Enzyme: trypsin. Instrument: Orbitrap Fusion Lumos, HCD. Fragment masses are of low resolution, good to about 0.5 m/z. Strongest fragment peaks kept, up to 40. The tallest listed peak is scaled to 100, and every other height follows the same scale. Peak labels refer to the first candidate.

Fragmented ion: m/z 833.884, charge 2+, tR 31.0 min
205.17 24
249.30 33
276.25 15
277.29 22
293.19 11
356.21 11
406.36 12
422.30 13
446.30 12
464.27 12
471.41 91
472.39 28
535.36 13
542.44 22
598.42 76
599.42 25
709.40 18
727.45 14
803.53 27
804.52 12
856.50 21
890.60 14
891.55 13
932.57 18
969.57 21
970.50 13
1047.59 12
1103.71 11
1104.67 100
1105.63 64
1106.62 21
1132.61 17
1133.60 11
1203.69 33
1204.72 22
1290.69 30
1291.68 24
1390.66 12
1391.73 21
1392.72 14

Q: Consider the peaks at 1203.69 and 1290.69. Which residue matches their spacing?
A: Spacing 87.00 -> serine (S), residue mass 87.03.

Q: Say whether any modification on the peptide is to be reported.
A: Yes (oxidation on M2).

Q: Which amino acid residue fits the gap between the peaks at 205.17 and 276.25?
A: The interval measures 71.08 and matches alanine (A), residue mass 71.04.

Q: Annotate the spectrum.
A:
| m/z | ion |
|---|---|
| 471.41 | y4 |
| 542.44 | y5 +A |
| 803.53 | y8 +GGF |
| 932.57 | y9 +E |
| 1047.59 | y10 +D |
| 1104.67 | y11 +G |
| 1203.69 | y12 +V |
| 1290.69 | y13 +S |
| 1391.73 | y14 +T |
| 205.17 | b2 +GM(ox) |
| 276.25 | b3 +A |
| 464.27 | b5 +TS |
| 446.30 | b5-18 |
| 1390.66 | b15-17 |
| 535.36 | a6 |
| 472.39 | y4 M+1 |
| 804.52 | y8 M+1 |
| 1105.63 | y11 M+1 |
| 1204.72 | y12 M+1 |
| 1291.68 | y13 M+1 |
| 1392.72 | y14 M+1 |

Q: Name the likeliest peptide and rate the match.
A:
1) GM(ox)ATSVGDEGGFAPNLK | 0.90

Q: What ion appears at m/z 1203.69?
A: Peak m/z 1203.69 -> y12: the last 12 residues (VGDEGGFAPNLK), charge 1+.

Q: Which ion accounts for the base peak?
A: m/z 1104.67 corresponds to y11, i.e. the last 11 residues (GDEGGFAPNLK), charge 1+.

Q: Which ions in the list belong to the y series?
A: y4, y5, y8, y9, y10, y11, y12, y13 and y14.